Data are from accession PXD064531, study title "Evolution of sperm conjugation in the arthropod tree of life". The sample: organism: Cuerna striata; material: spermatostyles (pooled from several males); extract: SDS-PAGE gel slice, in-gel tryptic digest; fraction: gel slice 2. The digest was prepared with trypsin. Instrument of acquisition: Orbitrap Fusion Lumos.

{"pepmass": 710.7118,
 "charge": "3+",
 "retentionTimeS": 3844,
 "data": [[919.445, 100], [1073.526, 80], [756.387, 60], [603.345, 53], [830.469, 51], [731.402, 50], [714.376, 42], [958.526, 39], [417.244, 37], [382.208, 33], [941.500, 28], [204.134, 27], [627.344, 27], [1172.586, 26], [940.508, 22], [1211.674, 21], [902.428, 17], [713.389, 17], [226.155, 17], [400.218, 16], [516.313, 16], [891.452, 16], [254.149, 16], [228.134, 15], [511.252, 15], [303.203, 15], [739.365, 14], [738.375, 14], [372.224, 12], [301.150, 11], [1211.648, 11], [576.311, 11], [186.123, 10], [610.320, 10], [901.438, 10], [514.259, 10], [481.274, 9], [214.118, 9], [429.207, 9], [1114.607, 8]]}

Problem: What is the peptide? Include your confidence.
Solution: {"KQEQLEYPGVQVQSVNVGK": 0.99}

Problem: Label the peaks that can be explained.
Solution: 919.445 = b7, 1073.526 = b9, 756.387 = b6, 603.345 = y6, 830.469 = y8, 731.402 = y7, 714.376 = y7-NH3, 958.526 = y9, 417.244 = y4, 382.208 = int PGVQ, 941.500 = y9-NH3, 204.134 = y2, 627.344 = b5, 1172.586 = b10, 940.508 = y9-H2O, 1211.674 = y12, 902.428 = b7-NH3, 713.389 = y7-H2O, 400.218 = y4-NH3, 516.313 = y5, 891.452 = a7, 254.149 = int PGV, 228.134 = int VQ, 303.203 = y3, 739.365 = b6-NH3, 738.375 = b6-H2O, 301.150 = int SVN, 186.123 = y2-H2O, 610.320 = b5-NH3, 901.438 = b7-H2O, 514.259 = b4, 481.274 = int PGVQV, 214.118 = int VN, 429.207 = int QSVN, 1114.607 = y11

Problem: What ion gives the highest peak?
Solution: m/z 919.445 is assigned as b7, that is, the first 7 residues (KQEQLEY), charge 1+.

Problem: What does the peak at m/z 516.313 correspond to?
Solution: m/z 516.313 is labelled y5, which refers to the last 5 residues (VNVGK), charge 1+.